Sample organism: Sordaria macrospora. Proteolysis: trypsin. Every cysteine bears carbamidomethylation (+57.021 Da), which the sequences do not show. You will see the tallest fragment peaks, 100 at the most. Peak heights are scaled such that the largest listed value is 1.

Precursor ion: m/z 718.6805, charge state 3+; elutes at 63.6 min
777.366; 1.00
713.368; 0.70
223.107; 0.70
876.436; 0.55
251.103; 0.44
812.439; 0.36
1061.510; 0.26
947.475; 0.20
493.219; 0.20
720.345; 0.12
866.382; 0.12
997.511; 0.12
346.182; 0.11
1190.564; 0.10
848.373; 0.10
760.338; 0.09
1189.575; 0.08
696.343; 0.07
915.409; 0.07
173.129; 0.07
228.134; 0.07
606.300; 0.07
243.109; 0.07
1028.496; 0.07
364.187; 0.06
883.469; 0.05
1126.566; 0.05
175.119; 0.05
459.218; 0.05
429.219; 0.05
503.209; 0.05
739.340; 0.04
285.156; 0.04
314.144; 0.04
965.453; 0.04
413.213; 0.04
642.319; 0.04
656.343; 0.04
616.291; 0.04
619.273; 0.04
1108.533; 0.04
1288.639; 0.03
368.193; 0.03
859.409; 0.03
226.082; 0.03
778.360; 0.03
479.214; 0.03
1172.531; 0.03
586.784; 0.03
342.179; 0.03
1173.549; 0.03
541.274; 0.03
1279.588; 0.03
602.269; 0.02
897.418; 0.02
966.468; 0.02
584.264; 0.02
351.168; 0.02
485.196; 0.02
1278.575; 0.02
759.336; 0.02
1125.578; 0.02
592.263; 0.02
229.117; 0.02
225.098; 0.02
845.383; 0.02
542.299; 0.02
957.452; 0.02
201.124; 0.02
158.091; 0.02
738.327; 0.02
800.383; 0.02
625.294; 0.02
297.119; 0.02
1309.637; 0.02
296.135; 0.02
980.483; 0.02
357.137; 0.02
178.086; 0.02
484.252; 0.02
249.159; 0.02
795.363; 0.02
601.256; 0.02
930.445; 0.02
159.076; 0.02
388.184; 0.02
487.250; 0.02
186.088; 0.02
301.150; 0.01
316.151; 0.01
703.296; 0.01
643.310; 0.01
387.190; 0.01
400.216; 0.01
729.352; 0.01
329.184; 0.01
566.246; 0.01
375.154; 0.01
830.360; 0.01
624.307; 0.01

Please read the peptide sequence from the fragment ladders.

In neutral form, the 3+ precursor at m/z 718.6805 has a mass of 2153.020 Da.

Take water plus a proton (19.018) as the start and read the y series from the C-terminus:
y1 175.119: +156.101 = R
y3 346.182: +171.063 = tentatively G + N, order unknown
y4 493.219: +147.037 = M(+15.99)
y5 606.300: +113.081 = L/I
y6 720.345: +114.045 = N
y7 777.366: +57.021 = G
y8 876.436: +99.070 = V
y9 947.475: +71.039 = A
y10 1061.510: +114.035 = N
y11 1189.575: +128.065 = Q
y12 1288.639: +99.064 = V
Delta mass, final y ion to intact peptide (MH+): 865.39 = a stretch of undetermined residues

b series from the N-terminal end, starting value H+ (1.007):
b2 251.103: +250.096 = tentatively S + Y, order unknown
b3 364.187: +113.084 = L/I
b4 479.214: +115.027 = D
b5 566.246: +87.032 = S
b7 738.327: +172.081 = tentatively A + T, order unknown
b8 795.363: +57.036 = G
b9 866.382: +71.019 = A
b10 965.453: +99.071 = V

Result: <250.096>LDS<172.081>GAVQNAVGNLM[Oxidation]<171.063>R, incomplete where a mass is shown. Mass does not tell L from I, so L stands for either.

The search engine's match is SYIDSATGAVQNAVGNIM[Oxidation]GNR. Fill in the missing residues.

The gap of 250.096 is SY, calculated 250.095.
The gap of 172.081 is AT, calculated 172.085.
The gap of 171.063 is GN, calculated 171.064.
The whole peptide comes to 2153.017 Da, against 2153.020 measured.

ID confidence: 0.99
Identified fragments:
| m/z | ion |
|---|---|
| 158.09 | y1-NH3 |
| 159.08 | internal-SA |
| 175.12 | y1 |
| 186.09 | internal-NA |
| 201.12 | internal-ID-CO |
| 223.11 | a2 |
| 228.13 | internal-VQ |
| 229.12 | internal-ID |
| 243.11 | internal-QN |
| 251.10 | b2 |
| 285.16 | internal-NAV |
| 301.15 | internal-ATGA |
| 314.14 | internal-QNA |
| 316.15 | internal-IDS |
| 329.18 | internal-TGAV |
| 342.18 | internal-VQN |
| 346.18 | y3 |
| 364.19 | b3 |
| 375.15 | internal-DSAT |
| 387.19 | internal-IDSA |
| 413.21 | internal-AVQN |
| 429.22 | y4-CH4SO |
| 479.21 | b4 |
| 493.22 | y4 |
| 566.25 | b5 |
| 586.78 | y11-NH3++ |
| 606.30 | y5 |
| 619.27 | b6-H2O |
| 656.34 | y6-CH4SO |
| 713.37 | y7-CH4SO |
| 720.35 | y6 |
| 738.33 | b7 |
| 760.34 | y7-NH3 |
| 777.37 | y7 |
| 795.36 | b8 |
| 812.44 | y8-CH4SO |
| 848.37 | b9-H2O |
| 859.41 | y8-NH3 |
| 866.38 | b9 |
| 876.44 | y8 |
| 883.47 | y9-CH4SO |
| 930.45 | y9-NH3 |
| 947.48 | y9 |
| 965.45 | b10 |
| 997.51 | y10-CH4SO |
| 1061.51 | y10 |
| 1125.58 | y11-CH4SO |
| 1172.53 | y11-NH3 |
| 1189.58 | y11 |
| 1288.64 | y12 |